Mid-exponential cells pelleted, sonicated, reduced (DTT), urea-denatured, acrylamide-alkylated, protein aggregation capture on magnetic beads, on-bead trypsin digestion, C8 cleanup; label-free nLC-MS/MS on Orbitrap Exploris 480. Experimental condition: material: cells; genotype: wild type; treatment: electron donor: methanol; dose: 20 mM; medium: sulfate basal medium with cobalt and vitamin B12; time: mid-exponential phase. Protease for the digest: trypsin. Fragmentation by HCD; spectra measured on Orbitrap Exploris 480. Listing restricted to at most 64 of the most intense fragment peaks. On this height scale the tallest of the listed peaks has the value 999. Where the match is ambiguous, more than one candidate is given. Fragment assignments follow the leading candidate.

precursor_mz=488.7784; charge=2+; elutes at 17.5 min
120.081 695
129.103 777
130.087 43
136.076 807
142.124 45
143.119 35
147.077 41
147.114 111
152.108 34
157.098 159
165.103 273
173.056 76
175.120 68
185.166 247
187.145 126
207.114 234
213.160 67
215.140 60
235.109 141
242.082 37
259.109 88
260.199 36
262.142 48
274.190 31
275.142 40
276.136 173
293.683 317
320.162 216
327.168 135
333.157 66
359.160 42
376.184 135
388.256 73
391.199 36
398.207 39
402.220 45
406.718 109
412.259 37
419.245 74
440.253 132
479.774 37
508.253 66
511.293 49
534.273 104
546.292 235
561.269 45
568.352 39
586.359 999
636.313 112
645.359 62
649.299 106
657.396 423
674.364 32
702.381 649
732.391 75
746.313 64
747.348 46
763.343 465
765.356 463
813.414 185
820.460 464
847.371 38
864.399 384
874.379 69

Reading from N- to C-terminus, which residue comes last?
K (lysine).

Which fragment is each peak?
147.114,y1 +K
260.199,y2 +I
388.256,y4 +GA
586.359,y6 +PT
293.683,y6^2
657.396,y7 +A
820.460,y8 +Y
157.098,b2 +GV
320.162,b3 +Y
391.199,b4 +A
130.087,y1-NH3
568.352,y6-H2O
402.220,y8-NH3^2
129.103,a2
479.774,precursor-H2O^2
207.114,int(YA-CO)
235.109,int(YA)
327.168,int(APTG)
440.253,int(PTGAI)
136.076,imm. Y

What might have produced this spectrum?
GVYAPTGAIK (99%)
Looks chimeric with: FQGVGINDK, charge 2, m/z 489.26; its peaks: y2 262.142, b2 276.136, b3 333.157, y3 376.184, y5 546.292, y6 645.359, y7 702.381